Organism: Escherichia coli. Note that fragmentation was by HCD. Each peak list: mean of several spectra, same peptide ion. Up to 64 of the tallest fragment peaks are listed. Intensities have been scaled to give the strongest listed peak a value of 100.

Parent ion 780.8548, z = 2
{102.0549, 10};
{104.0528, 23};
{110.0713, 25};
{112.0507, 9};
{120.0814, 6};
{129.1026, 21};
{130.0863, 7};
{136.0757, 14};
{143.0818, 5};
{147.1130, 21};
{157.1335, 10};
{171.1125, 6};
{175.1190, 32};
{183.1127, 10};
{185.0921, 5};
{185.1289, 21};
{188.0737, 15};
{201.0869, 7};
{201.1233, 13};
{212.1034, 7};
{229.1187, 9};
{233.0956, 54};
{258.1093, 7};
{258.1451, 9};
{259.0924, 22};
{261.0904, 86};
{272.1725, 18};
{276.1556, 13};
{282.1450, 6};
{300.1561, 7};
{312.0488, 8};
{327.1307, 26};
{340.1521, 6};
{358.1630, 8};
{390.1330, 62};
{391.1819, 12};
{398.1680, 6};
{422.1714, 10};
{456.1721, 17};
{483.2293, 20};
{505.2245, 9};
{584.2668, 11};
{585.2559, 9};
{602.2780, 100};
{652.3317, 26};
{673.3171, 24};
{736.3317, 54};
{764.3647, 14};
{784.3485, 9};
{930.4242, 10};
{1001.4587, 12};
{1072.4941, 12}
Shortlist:
1. VE[Dioxidation]EVAAEQAPNDEK: 99%
PTMs: dioxidation on E2
Formula: C63H101N17O29
Explained intensity: 36%
Bonds covered: 9 of 13
Species: Escherichia coli
Labelled peaks: 102.0549 -> immonium E, 129.1026 -> y1-H2O+, 130.0863 -> y1-NH3+, 147.1130 -> y1+, 258.1451 -> y2-H2O+, 276.1556 -> y2+, 282.1450 -> internal-EVA-H2O, 300.1561 -> internal-EVA, 327.1307 -> internal-PND, 391.1819 -> y3+, 398.1680 -> internal-APND, 456.1721 -> internal-PNDE, 505.2245 -> y4+, 584.2668 -> y5-H2O+, 585.2559 -> y5-NH3+, 602.2780 -> y5+, 673.3171 -> y6+, 784.3485 -> y7-NH3+, 930.4242 -> y8+, 1001.4587 -> y9+, 1072.4941 -> y10+